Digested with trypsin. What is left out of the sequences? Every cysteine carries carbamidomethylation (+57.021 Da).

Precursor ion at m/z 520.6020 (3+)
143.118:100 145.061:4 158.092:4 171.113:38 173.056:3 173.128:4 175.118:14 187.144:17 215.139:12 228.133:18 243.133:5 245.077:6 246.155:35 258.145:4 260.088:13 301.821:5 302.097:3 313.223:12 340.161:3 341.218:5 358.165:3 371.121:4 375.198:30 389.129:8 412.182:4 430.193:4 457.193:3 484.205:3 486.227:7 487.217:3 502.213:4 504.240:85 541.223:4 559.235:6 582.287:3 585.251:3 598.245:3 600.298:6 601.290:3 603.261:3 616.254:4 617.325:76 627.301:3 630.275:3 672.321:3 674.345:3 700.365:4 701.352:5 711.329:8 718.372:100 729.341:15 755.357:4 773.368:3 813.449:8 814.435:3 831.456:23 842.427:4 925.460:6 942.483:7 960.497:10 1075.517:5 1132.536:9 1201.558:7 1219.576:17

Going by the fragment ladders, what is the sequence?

Precursor m/z 520.6020 at 3+ works out to 1558.784 Da neutral mass.

y ions read from the C-terminal end; the starting point is water plus a proton (19.018):
y1 175.118: +156.100 = R
y2 246.155: +71.037 = A
y3 375.198: +129.043 = E
y4 504.240: +129.042 = E
y5 617.325: +113.085 = L/I
y6 718.372: +101.047 = T
y7 831.456: +113.084 = L/I
y8 960.497: +129.041 = E
y9 1075.517: +115.020 = D
y11 1219.576: +144.059 = possibly G + S
MH+ - last y ion: 340.22 = residues not identified by this step

b ladder from the N-terminus, baseline proton = 1.007:
b2 171.113: +170.106 = possibly A + V, or G + L/I
b3 228.133: +57.020 = G
b4 341.218: +113.085 = L/I
b? 600.298: +259.080 = possibly C(+57.02) + V, or M + Q
b? 729.341: +129.043 = E
b? 842.427: +113.086 = L/I

These singly charged ions give only part of the sequence: [gap 170.106]GL[gap 144.059]DELTLEEAR. I and L are not distinguished.

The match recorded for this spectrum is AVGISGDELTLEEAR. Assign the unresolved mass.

170.106 = AV (calculated 170.106)
144.059 = SG (calculated 144.053)
The whole peptide comes to 1558.784 Da, against 1558.784 measured.

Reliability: almost certain
Matched peaks: [(143.12, "a2"), (145.06, "int(SG)"), (158.09, "y1-NH3"), (171.11, "b2"), (173.06, "int(GD)"), (175.12, "y1"), (187.14, "int(LT-CO)"), (215.14, "int(LT)"), (228.13, "b3"), (243.13, "int(EL)"), (245.08, "int(DE)"), (246.16, "y2"), (258.15, "int(GIS)"), (260.09, "int(SGD)"), (302.10, "int(GDE)"), (313.22, "a4"), (341.22, "b4"), (375.20, "y3"), (389.13, "int(SGDE)"), (486.23, "y4-H2O"), (487.22, "y4-NH3"), (504.24, "y4"), (582.29, "b7-H2O"), (600.30, "b7"), (601.29, "y11-H2O 2+"), (617.33, "y5"), (700.37, "y6-H2O"), (701.35, "y6-NH3"), (711.33, "b8-H2O"), (718.37, "y6"), (729.34, "b8"), (813.45, "y7-H2O"), (814.44, "y7-NH3"), (831.46, "y7"), (842.43, "b9"), (925.46, "b10-H2O"), (942.48, "y8-H2O"), (960.50, "y8"), (1075.52, "y9"), (1201.56, "y11-H2O"), (1219.58, "y11")]